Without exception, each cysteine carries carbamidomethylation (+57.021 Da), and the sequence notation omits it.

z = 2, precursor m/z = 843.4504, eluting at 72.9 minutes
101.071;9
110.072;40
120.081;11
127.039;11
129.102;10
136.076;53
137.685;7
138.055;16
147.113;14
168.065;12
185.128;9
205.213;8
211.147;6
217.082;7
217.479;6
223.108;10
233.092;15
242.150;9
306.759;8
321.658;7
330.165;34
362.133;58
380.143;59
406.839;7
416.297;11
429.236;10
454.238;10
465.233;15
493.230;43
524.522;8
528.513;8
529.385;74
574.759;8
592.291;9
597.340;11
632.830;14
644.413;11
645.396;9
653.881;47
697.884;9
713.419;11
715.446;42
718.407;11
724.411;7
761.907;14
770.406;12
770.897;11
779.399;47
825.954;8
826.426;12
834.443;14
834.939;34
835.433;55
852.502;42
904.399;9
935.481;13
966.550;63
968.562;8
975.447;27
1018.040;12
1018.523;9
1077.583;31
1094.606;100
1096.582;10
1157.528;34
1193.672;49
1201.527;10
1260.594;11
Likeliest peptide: YSELVQNHADLLRK
Probability correct: 99%
Molecular formula: C74H120N22O23
Monoisotopic mass: 1684.8897 Da
Mass error: -2.0 ppm
Cleavages seen: 12 of 13
Organism: Homo sapiens
Observed mass: 1684.886 Da
Peak labels: immonium Q 101.07, immonium H 110.07, y1-H2O 129.10, immonium Y 136.08, y1 147.11, int. SE 217.08, a2 223.11, b2-H2O 233.09, int. SEL 330.17, b3-H2O 362.13, b3 380.14, y3 416.30, int. SELV 429.24, a4 465.23, b4 493.23, y4 529.39, b5 592.29, y10^2 597.34, y5 644.41, y11^2 653.88, y6 715.45, y12^2 718.41, y13^2 761.91, b13^2 770.41, prec-H2O^2 834.44, prec-NH3^2 834.94, y7 852.50, y8 966.55, y9-NH3 1077.58, y9 1094.61, b10 1157.53, y10 1193.67

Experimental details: The analysed material came from Homo sapiens. For digestion, trypsin was used. Fragmentation: HCD.